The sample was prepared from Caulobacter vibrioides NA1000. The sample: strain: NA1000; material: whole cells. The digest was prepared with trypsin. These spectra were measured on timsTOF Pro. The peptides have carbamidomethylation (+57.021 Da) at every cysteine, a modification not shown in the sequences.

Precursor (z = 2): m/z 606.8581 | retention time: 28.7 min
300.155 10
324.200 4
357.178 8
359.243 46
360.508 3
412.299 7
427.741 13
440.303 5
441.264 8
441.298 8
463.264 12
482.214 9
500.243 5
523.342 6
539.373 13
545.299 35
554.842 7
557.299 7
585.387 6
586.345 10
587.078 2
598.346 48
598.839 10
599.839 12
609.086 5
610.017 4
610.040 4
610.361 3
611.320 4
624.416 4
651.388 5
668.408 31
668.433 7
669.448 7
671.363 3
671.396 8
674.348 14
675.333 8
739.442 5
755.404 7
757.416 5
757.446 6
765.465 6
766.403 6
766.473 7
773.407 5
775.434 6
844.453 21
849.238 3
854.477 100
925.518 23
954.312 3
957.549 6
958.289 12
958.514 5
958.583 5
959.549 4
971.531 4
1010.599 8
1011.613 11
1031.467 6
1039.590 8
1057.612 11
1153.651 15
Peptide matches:
1. RVLAVEADALR 99%
Molecular formula: C52H93N17O16
Theoretical neutral mass: 1211.6986 Da
Error: +2.5 ppm
Backbone bonds with an ion: 8 of 10
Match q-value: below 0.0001
Source protein: Arabinose-5-phosphate isomerase (CCNA_02346, A0A0H3CA79)
Species: Caulobacter vibrioides
Stretches of unproven order: R1-V2, L10-R11
Interpreted peaks: 300.155 is internal AVE, 359.243 is y3, 427.741 is b8^2, 440.303 is b4, 463.264 is b9^2, 539.373 is b5, 545.299 is y5, 598.346 is precursor-NH3^2, 651.388 is b6-NH3, 668.408 is b6, 674.348 is y6, 739.442 is b7, 755.404 is y7-H2O, 773.407 is y7, 844.453 is y8, 854.477 is b8, 925.518 is b9, 957.549 is y9, 1039.590 is y10-NH3